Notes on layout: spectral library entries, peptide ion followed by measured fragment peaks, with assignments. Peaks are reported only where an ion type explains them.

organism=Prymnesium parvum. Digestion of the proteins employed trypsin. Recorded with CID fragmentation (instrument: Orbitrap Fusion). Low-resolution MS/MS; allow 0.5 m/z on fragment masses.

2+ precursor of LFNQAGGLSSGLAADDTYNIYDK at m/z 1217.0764
425.31  32 "y3"
801.56  33 "b8"
916.20  50 "y7"
921.48  27 "y18-H2O²⁺"
1014.53  27 "b11-H2O or y8-NH3"
1031.28  32 "y8"
1032.45  40 "b11"
1145.49  49 "b12"
1146.49  72 "y9"
1198.69  69 "b13-H2O"
1288.54  82 "y11"
1289.61  49 "y11 isotope"
1402.59  44 "b15"
1458.70  100 "y13"
1545.67  73 "y14"
1632.57  80 "y15"
1859.79  76 "y18"
1931.00  46 "y19"
Assignment confidence: confident

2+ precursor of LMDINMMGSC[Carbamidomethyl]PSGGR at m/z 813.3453
289.11  9 "y3"
360.10  16 "b3"
445.28  7 "a4"
473.29  89 "y5 or b4"
570.16  9 "b5-NH3"
587.32  18 "b5"
633.31  41 "y6"
691.27  5 "y13²⁺"
701.33  13 "b6-NH3"
718.34  29 "b6"
719.27  11 "b6 isotope"
720.30  25 "y7"
721.40  7 "y7 isotope"
777.35  100 "y8"
778.34  25 "y8 isotope"
804.38  20 "prec-H2O²⁺"
832.37  18 "b7-NH3"
849.40  26 "b7"
850.39  8 "b7 isotope"
908.35  85 "y9"
909.41  25 "y9 isotope"
993.45  12 "b9"
1039.47  29 "y10"
1040.41  8 "y10 isotope"
1135.39  9 "b10-H2O or y11-H2O"
1136.37  17 "b10-NH3 or y11-NH3"
1153.41  66 "y11"
1154.45  28 "y11 isotope"
1266.46  7 "y12"
1337.50  9 "b12"
1381.53  12 "y13"
1382.61  6 "y13 isotope"
Assignment confidence: confident

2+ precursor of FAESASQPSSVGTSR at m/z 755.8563
219.14  5 "b2"
262.15  5 "y2"
420.22  23 "y4"
506.26  7 "b5"
519.39  10 "y5"
606.27  5 "y6"
703.41  11 "b7-H2O"
721.37  37 "b7"
722.38  19 "b7 isotope"
746.98  10 "prec-H2O²⁺"
790.47  100 "y8"
791.32  14 "y8 isotope"
918.51  26 "y9"
919.49  5 "y9 isotope"
1005.42  26 "y10"
1006.59  15 "y10 isotope"
1163.66  6 "y12"
Assignment confidence: confident